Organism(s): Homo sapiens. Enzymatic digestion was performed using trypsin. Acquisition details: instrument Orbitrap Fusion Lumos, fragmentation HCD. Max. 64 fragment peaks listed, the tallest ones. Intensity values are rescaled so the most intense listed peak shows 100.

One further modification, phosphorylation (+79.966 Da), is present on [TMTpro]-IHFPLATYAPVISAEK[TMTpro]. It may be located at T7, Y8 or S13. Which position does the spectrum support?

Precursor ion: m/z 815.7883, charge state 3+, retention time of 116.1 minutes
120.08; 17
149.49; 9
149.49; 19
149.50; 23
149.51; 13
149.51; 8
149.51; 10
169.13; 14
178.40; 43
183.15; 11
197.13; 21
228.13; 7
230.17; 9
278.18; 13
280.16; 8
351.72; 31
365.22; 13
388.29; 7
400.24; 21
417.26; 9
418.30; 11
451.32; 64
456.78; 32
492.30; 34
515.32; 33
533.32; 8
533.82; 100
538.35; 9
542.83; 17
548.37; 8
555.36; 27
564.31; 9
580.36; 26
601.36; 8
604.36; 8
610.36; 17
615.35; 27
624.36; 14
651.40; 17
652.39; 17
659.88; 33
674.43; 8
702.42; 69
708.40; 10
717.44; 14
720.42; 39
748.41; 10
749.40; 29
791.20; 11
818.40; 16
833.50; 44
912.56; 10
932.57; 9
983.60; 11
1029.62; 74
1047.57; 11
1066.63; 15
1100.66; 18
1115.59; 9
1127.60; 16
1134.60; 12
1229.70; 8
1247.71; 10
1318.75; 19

The modification is located at S13, i.e. [TMTpro]-IHFPLATYAPVIS[Phospho]AEK[TMTpro]. b9^2 at 659.88, y7 at 1127.60 and b9 at 1318.75 will fit S13 but will not fit Y8. It is S13, and not T7, that fits b7^2 at 542.83, b9^2 at 659.88 and b9 at 1318.75.

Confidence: 0.99
Identified fragments: 533.82 is b7-H2O^2; 1029.62 is y7-H3PO4; 702.42 is b3; 451.32 is y1; 833.50 is y5-H3PO4; 720.42 is y4-H3PO4; 492.30 is b6^2; 659.88 is b9^2; 515.32 is y7-H3PO4^2; 456.78 is b5^2; 351.72 is b3^2; 615.35 is b8-H2O^2; 555.36 is b2; 580.36 is y2; 197.13 is internal-PV; 400.24 is b4^2; 1318.75 is b9; 1100.66 is y8-H3PO4; 542.83 is b7^2; 120.08 is imm F; 651.40 is y3; 1127.60 is y7; 818.40 is y4; 1066.63 is b7-H2O; 169.13 is internal-PV-CO; 624.36 is b8^2; 278.18 is b2^2; 418.30 is b1; 983.60 is b6; 912.56 is b5; 708.40 is b10^2; 1247.71 is b8; 564.31 is y7^2; 417.26 is y5-H3PO4^2; 932.57 is y6-H3PO4; 1229.70 is b8-H2O; 674.43 is a3